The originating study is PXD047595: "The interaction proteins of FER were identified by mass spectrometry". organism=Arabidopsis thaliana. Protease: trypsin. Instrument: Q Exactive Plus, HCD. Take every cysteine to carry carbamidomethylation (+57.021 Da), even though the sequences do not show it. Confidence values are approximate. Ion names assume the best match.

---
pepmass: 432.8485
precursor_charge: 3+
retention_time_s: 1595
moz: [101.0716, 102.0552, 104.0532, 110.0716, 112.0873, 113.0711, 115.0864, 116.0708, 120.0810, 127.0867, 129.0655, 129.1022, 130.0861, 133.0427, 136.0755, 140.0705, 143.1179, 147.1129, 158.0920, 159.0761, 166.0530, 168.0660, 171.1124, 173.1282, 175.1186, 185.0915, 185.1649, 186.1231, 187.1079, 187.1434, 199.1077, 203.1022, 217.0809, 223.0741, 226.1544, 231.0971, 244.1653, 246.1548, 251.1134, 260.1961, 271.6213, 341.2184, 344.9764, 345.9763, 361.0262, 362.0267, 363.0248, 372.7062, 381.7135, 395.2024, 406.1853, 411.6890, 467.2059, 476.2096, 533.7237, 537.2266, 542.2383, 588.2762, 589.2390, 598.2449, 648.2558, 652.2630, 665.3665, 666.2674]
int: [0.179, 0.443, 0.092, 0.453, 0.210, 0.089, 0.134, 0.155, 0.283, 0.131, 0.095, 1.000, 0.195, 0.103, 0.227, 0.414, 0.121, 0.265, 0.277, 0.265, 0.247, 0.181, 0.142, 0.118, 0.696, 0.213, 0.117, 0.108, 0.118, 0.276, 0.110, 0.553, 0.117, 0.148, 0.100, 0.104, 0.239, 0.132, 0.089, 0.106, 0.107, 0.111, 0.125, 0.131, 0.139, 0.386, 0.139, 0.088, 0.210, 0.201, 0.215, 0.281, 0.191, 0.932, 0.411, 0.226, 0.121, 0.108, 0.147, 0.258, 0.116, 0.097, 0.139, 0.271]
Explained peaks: 102.0552 is immonium E, 104.0532 is immonium M, 112.0873 is immonium R-NH3, 133.0427 is immonium C(cam), 158.0920 is y1-NH3, 175.1186 is y1, 203.1022 is a2, 231.0971 is b2, 246.1548 is y2, 406.1853 is y3, 411.6890 is y6++, 467.2059 is y7-H2O++, 476.2096 is y7++, 533.7237 is y8++, 537.2266 is y4, 589.2390 is y9-H2O++, 598.2449 is y9++, 648.2558 is y5-H2O, 666.2674 is y5
Proposed peptide: TEDEREMCAR
Estimated confidence: 99%
Mods: only the fixed ones
Intensity explained: 40%
Bond coverage: 9 of 9
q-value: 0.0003
Observed mass: 1295.524 Da